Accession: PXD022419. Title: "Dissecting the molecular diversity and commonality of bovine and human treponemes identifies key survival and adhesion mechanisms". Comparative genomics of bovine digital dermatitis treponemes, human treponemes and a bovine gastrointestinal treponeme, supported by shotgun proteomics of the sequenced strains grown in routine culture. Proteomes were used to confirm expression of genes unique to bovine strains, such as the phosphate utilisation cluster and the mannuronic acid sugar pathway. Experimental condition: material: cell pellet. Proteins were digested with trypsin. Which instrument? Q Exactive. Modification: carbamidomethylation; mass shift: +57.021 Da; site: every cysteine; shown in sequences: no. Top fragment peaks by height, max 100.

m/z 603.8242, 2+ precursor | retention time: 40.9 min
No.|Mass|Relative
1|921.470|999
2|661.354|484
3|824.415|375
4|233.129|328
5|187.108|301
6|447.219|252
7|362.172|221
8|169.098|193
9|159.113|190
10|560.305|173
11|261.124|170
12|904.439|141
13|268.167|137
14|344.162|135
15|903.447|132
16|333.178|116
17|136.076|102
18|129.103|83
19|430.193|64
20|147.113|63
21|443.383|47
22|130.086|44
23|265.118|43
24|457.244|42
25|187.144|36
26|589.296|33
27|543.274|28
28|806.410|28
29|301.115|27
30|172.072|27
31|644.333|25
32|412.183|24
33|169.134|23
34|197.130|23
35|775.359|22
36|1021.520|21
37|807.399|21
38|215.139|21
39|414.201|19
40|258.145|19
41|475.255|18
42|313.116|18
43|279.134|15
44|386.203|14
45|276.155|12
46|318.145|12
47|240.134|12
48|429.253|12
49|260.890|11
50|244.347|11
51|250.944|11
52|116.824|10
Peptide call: VSVPYTLNGEK, probability 99%
Modifications: none | Calculated mass: 1205.6292 Da | Explained intensity: 93% | Bond coverage: 9 of 10 | Neutral mass: 1205.634 Da
Matched peaks:
y1 147.113
y2 276.155
y3 333.178
y4 447.219
y5 560.305
y6 661.354
y7 824.415
y8 921.470
b2 187.108
y1-18 129.103
y1-17 130.086
y2-18 258.145
y4-17 430.193
y5-17 543.274
y6-17 644.333
y7-18 806.410
y7-17 807.399
y8-17 904.439
b2-18 169.098
b3-18 268.167
a2 159.113
int. VP-28 169.134
int. NG 172.072
int. TL-28 187.144
int. VP 197.130
int. TL 215.139
int. PY-28 233.129
int. PY 261.124
int. YT 265.118
int. NGE 301.115
int. PYT-18 344.162
int. PYT 362.172
int. TLNG 386.203
int. LNGE 414.201
int. PYTL 475.255
int. PYTLN 589.296
immonium Y 136.076